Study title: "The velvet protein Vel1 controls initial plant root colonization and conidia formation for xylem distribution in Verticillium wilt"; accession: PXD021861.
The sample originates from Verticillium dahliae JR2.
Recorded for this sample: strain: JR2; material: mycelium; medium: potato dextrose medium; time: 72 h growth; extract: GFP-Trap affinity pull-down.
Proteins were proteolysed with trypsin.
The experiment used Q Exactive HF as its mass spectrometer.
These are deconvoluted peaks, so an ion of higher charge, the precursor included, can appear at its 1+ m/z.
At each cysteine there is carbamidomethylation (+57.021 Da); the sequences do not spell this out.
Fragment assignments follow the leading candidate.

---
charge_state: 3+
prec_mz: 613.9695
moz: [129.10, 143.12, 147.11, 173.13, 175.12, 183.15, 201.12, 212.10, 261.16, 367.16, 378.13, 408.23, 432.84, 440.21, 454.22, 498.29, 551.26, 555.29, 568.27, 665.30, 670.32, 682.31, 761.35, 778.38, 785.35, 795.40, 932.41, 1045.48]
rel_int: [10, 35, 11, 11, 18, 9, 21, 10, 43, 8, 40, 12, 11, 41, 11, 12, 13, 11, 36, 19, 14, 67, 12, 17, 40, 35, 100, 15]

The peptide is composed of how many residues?
Residues: 15.

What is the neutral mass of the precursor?
M = (m/z − 1.00728) × 3 = 1838.887 Da.

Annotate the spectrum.
147.11: y1
261.16: y2
408.23: y3
555.29: y4
670.32: y5
785.35: y6
932.41: y7
212.10: b2
440.21: b4
568.27: b5
682.31: b6
795.40: b7
129.10: y1-H2O
665.30: b6-NH3
778.38: b7-NH3
378.13: internal FDD

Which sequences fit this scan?
NPDLQNLLFDDFFNK
Match confidence: 99%